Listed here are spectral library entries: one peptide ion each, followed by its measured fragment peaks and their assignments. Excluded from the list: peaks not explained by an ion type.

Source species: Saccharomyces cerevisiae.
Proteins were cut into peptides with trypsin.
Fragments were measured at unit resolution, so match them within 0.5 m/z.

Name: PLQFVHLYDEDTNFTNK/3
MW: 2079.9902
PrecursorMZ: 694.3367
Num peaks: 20
339.24 692 b3
361.74 505 b6^2
418.29 409 b7^2
492.29 216 y4-NH3
499.82 325 b8^2
509.32 252 y4
557.33 189 b9^2 or a5
621.85 410 b10^2
623.35 450 y5
688.39 525 parent-H2O^3
722.43 594 b6
723.44 251 b6+i
724.40 300 y6
748.87 423 y12^2
839.41 243 y7
871.93 165 y14^2
935.97 999 y15^2
968.46 218 y8
1083.49 321 y9
1084.50 203 y9+i
Chance of being right: 99%

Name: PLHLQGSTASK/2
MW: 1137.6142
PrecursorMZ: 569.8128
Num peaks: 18
234.18 146 y2
348.25 371 b3
461.33 59 b4
464.79 999 y9^2
521.33 253 y10^2
550.32 211 y6
560.85 328 parent-H2O^2
589.39 55 b5
646.41 58 b6
660.37 47 y7-H2O
661.35 131 y7-NH3
662.37 44 y7-NH3+i
678.38 350 y7
733.44 122 b7
791.46 683 y8
792.46 173 y8+i
928.52 164 y9
992.55 52 b10
Chance of being right: 99%

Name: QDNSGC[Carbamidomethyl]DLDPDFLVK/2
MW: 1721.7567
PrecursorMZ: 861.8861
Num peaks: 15
341.15 95 b3-NH3
358.18 130 b3
445.21 170 b4
485.21 102 b5-NH3
502.22 96 b5
506.37 228 y4
645.22 135 b6-NH3
718.45 914 y6
719.45 542 y6+i
777.27 156 b7
833.48 468 y7
834.46 125 y7+i
852.92 999 parent-H2O^2
946.54 177 y8
1005.38 188 b9
Chance of being right: 99%